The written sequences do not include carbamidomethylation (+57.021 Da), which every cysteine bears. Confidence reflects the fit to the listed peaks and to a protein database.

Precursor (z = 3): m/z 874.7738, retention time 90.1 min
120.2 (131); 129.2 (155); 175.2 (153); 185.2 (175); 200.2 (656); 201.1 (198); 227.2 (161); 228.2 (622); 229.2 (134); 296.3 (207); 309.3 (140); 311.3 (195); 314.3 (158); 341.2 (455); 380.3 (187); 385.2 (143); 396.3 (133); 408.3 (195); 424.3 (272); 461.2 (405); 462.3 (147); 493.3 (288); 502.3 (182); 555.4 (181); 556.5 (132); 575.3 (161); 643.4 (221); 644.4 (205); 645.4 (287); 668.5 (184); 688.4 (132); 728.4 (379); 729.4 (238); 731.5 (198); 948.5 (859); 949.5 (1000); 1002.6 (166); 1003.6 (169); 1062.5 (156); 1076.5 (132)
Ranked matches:
  NPVLMLSPGPGVPSEAGCMPELLTR	probable
Theoretical neutral mass: 2621.3016 Da
Error: -0.8 ppm
Share of listed intensity explained: 18%
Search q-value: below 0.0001
Annotated peaks: y1 (175.2), y4 (502.3), y6 (728.4), y9 (1076.5), b3 (311.3), b4 (424.3), b5 (555.4), b6 (668.5), y8-NH3 (1002.6)

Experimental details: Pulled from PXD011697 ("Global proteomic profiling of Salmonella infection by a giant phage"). Sample organism: Salmonella phage SPN3US. The sample: material: cells; medium: M9CA medium with glucose. Enzyme used for proteolysis: trypsin. Instrument | Orbitrap Fusion Lumos. Fragment masses are of low resolution, good to about 0.5 m/z.